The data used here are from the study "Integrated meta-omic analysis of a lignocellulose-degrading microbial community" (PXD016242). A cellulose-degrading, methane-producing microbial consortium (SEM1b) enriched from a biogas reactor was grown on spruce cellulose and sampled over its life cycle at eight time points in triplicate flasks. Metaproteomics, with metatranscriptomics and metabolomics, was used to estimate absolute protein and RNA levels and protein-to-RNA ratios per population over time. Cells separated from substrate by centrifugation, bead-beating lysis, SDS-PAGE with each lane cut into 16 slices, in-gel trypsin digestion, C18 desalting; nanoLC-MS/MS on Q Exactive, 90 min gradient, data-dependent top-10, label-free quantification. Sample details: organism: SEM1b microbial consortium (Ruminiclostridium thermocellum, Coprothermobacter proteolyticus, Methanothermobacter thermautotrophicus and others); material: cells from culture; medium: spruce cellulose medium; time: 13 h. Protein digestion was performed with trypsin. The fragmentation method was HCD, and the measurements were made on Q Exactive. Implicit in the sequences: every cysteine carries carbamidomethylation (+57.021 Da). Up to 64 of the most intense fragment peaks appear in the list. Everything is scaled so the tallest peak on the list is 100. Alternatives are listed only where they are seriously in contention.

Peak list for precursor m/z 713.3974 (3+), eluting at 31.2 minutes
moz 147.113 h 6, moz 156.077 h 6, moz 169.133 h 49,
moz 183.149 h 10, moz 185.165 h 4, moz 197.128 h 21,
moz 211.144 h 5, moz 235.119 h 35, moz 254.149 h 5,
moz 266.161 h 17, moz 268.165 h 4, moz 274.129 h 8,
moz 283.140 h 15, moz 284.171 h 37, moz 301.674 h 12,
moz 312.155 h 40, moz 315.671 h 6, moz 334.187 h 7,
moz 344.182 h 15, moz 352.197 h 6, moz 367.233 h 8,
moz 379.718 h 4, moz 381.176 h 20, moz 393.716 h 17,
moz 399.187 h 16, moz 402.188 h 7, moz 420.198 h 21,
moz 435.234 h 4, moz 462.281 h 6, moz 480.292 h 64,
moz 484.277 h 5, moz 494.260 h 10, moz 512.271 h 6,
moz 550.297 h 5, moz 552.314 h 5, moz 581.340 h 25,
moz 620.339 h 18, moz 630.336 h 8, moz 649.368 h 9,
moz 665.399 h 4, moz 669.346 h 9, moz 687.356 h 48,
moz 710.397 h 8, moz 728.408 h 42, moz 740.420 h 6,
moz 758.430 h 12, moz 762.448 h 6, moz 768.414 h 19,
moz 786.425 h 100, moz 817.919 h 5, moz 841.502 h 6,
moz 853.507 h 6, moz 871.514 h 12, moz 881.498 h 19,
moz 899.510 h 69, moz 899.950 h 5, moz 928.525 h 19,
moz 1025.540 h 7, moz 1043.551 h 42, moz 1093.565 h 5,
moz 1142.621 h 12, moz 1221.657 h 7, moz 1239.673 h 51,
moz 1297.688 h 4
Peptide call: HPGQPIGVIPVDSIFTPVHK
Probability correct: 0.99
PTMs: none
Calculated mass: 2137.1684 Da
Mass error: +0.9 ppm
Intensity explained: 88%
From protein: DNA-directed RNA polymerase subunit alpha (rpoA, A3DJK1)
Observed mass: 2137.170 Da
Peak labels:
147.113: y1 +K
284.171: y2 +H
480.292: y4 +PV
581.340: y5 +T
728.408: y6 +F
928.525: y8 +SI
1043.551: y9 +D
1142.621: y10 +V
1239.673: y11 +P
620.339: y11²⁺
235.119: b2 +HP
420.198: b4 +GQ
630.336: b6 +PI
315.671: b6²⁺
687.356: b7 +G
344.182: b7²⁺
786.425: b8 +V
393.716: b8²⁺
899.510: b9 +I
1297.688: b13
266.161: y2-H2O
462.281: y4-H2O
710.397: y6-H2O
1025.540: y9-H2O
1221.657: y11-H2O
274.129: b3-H2O
402.188: b4-H2O
669.346: b7-H2O
768.414: b8-H2O
881.498: b9-H2O
758.430: a8
871.514: a9
169.133: int. PV-CO
183.149: int. PI-CO
197.128: int. PV
211.144: int. PI
268.165: int. PIG
283.140: int. PGQ
312.155: int. PVD
334.187: int. PVH
367.233: int. PIGV
399.187: int. PVDS
435.234: int. TPVH
512.271: int. PVDSI
550.297: int. PGQPIG